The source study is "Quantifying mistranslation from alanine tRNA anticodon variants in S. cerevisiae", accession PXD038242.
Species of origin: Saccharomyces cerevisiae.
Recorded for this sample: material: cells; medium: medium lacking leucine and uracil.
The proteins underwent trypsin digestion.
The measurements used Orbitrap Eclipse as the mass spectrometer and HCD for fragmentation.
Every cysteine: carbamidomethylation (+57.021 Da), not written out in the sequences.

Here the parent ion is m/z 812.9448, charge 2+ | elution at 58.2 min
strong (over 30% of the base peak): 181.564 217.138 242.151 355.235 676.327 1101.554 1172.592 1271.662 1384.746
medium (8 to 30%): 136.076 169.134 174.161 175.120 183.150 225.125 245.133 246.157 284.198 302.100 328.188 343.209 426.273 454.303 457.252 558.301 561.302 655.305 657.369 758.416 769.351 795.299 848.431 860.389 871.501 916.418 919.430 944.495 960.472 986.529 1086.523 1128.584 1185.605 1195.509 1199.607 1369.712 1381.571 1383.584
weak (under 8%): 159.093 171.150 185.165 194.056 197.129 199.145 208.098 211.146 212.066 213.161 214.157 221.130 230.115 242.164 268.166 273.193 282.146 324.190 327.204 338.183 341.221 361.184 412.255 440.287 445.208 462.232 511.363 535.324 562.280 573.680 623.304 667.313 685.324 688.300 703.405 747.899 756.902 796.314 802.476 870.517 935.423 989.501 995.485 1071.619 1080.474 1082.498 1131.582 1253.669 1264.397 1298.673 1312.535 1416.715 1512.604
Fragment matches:
- 175.120: y1 +R
- 338.183: y2 +Y
- 655.305: y5 +STE
- 769.351: y6 +N
- 916.418: y7 +F
- 1086.523: y8 +K(ac)
- 1199.607: y9 +L
- 1369.712: y10 +K(ac)
- 426.273: b4
- 355.235: b6^2 +LK(ac)
- 136.076: imm Y
Hits: {"VGVK(ac)LK(ac)FNSTEYR": 0.40}